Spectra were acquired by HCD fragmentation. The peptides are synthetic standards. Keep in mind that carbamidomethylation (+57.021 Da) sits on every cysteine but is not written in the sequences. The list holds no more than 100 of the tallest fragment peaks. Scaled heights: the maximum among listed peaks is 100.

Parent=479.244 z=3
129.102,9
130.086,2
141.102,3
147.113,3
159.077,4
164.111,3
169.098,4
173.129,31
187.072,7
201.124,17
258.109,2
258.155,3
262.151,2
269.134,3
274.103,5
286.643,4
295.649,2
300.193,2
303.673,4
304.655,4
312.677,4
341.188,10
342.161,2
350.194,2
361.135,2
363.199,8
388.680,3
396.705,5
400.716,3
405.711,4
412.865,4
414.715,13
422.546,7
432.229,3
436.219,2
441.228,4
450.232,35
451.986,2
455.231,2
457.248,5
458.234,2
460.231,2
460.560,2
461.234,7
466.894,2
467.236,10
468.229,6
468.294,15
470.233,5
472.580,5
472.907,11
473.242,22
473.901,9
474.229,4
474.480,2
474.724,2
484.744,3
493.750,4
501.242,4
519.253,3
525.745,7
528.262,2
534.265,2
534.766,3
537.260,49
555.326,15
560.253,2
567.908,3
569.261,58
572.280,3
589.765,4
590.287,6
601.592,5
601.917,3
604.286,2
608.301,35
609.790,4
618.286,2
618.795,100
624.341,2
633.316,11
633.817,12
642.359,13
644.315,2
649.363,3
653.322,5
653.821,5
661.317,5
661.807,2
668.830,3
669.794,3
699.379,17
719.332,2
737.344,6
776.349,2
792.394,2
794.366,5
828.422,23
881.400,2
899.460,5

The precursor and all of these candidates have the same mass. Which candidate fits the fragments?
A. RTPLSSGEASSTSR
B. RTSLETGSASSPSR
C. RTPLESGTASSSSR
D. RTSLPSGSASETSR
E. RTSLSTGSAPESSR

Choice A, RTPLSSGEASSTSR. Matched b and y ions per candidate: 20 for A, 2 for B, 5 for C, 11 for D and 2 for E.

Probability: 99%
Fragment annotation: 159.077 [int AS], 173.129 [int LS-CO], 187.072 [int GE], 201.124 [int LS], 258.109 [int GEA], 258.155 [b2], 262.151 [y2], 269.134 [y5++], 274.103 [int SGE], 295.649 [y6-H2O++], 304.655 [y6++], 312.677 [b6-H2O++], 341.188 [b7-H2O++], 350.194 [b7++], 361.135 [int SSGE], 363.199 [y3], 388.680 [y8-H2O++], 405.711 [b8-H2O++], 414.715 [b8++], 441.228 [b9-H2O++], 450.232 [y4], 468.294 [b4], 473.242 [precursor-H2O+++], 484.744 [b10-H2O++], 493.750 [b10++], 519.253 [y5-H2O], 528.262 [b11-H2O++], 537.260 [y5], 555.326 [b5], 590.287 [y6-H2O], 608.301 [y6], 642.359 [b6], 699.379 [b7], 719.332 [y7-H2O], 737.344 [y7], 776.349 [y8-H2O], 794.366 [y8], 828.422 [b8], 881.400 [y9], 899.460 [b9]